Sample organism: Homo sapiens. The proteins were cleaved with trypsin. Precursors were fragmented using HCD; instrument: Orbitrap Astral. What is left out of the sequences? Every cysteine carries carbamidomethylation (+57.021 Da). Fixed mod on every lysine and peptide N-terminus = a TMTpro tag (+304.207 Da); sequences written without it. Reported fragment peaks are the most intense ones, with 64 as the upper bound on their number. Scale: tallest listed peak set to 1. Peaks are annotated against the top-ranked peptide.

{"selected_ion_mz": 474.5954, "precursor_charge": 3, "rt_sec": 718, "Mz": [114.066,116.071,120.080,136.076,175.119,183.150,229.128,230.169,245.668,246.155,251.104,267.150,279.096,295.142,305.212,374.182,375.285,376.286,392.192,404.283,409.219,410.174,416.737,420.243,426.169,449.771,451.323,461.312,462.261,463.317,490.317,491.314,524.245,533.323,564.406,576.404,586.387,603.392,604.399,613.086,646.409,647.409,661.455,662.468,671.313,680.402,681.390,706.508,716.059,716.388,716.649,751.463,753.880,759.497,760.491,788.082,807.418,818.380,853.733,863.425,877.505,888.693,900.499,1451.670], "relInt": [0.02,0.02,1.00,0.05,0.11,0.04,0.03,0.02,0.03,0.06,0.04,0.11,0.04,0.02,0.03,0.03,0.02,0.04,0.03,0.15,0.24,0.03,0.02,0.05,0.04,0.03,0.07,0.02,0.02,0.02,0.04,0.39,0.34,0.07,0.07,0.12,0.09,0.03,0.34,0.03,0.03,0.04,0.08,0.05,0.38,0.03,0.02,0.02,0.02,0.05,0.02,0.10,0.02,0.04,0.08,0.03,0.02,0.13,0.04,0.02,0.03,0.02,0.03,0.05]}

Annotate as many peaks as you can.
175.12: y1
246.16: y2
409.22: y3
524.25: y4
671.31: y5
818.38: y6
404.28: b1
491.31: b2
604.40: b3
751.46: b4
229.13: y2-17
392.19: y3-17
586.39: b3-18
376.29: a1
463.32: a2
576.40: a3
251.10: int. DY-28
267.15: int. FF-28
279.10: int. DY
295.14: int. FF
120.08: immonium F
136.08: immonium Y
305.21: tag ion

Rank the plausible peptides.
1. VSIFFDYAR | very strong, 99%

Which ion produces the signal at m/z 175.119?
m/z: 175.119 | Ion: y1 | Description: the last residue (R), charge 1+

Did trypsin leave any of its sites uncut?
Count: 0.

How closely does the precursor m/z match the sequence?
Computed m/z 474.5965, giving -2.2 ppm error.

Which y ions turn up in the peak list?
y1, y2, y3, y4, y5 and y6.